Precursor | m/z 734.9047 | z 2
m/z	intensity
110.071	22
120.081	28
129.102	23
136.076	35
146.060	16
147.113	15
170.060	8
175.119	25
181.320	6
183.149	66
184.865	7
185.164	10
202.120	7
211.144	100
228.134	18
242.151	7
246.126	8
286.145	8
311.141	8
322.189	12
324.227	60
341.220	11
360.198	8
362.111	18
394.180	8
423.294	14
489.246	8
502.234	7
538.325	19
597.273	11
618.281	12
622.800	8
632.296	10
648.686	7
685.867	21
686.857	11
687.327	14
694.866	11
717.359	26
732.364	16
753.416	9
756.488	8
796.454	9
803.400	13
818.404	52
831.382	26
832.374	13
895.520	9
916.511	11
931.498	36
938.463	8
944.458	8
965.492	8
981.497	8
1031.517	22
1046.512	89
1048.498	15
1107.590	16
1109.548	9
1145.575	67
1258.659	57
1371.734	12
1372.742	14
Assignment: PLLVDLTVEEGQR (confidence 0.99)
Mods: none
Bond coverage: 11 of 12
What each peak is:
m/z 175.119: y1
m/z 360.198: y3
m/z 489.246: y4
m/z 618.281: y5
m/z 717.359: y6
m/z 818.404: y7
m/z 931.498: y8
m/z 1046.512: y9
m/z 1145.575: y10
m/z 1258.659: y11
m/z 1371.734: y12
m/z 211.144: b2
m/z 324.227: b3
m/z 423.294: b4
m/z 538.325: b5
m/z 183.149: a2
m/z 1372.742: y12 13C

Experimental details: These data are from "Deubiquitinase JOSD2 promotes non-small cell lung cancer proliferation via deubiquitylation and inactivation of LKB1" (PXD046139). The material is from Homo sapiens. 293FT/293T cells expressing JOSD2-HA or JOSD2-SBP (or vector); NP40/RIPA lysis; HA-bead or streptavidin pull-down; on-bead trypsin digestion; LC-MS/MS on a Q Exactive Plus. Sample details: material: cell lysate affinity pull-down. Digestion enzyme: trypsin. The measurements used Q Exactive Plus as the mass spectrometer and HCD for fragmentation.